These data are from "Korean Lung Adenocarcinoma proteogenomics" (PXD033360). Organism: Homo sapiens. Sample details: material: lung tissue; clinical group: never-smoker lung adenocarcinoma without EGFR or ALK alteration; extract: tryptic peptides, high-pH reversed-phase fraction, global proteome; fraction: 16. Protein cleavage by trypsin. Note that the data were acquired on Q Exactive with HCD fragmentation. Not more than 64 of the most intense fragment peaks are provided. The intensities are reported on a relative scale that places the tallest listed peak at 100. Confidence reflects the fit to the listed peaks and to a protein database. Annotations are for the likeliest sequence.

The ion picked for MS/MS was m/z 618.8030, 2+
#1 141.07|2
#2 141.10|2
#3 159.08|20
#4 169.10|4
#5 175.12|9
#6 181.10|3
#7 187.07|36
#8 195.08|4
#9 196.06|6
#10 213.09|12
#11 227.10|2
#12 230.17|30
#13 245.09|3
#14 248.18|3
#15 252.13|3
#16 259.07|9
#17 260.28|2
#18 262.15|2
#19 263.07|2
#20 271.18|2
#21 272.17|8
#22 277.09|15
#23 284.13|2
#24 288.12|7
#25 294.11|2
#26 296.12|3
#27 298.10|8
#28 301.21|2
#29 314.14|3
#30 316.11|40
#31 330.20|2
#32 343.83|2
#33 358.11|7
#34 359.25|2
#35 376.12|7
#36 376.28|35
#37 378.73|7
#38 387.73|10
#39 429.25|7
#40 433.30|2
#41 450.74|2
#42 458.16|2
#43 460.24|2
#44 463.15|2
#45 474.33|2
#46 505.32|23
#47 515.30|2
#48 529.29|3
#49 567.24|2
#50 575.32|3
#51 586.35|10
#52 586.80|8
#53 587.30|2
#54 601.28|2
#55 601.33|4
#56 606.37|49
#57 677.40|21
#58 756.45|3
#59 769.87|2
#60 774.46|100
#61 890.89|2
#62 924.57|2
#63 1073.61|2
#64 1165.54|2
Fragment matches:
141.10,int PA-CO
159.08,a2
169.10,int PA
187.07,b2
230.17,intact tag
245.09,int M(+15.99)P
259.07,int EM(+15.99)-H2O
277.09,int EM(+15.99)
288.12,a3
298.10,b3-H2O
316.11,b3
330.20,y4-H2O++
359.25,y1-NH3
376.28,y1
378.73,y5-H2O++
387.73,y5++
463.15,b4
505.32,y2
567.24,b6-CH4SO
586.80,precursor-CH4SO++
606.37,y3
677.40,y4
756.45,y5-H2O
774.46,y5
Match: DAEM(+15.99)PATEK(+229.16) 0.99
Chemical formula: C48[13C]4H86N11[15N]O20S
Calculated monoisotopic mass: 1235.5907 Da
Intensity explained: 76%
Cleavages seen: 7 of 8
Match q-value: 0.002
Residues whose order the peaks leave open: D1-A2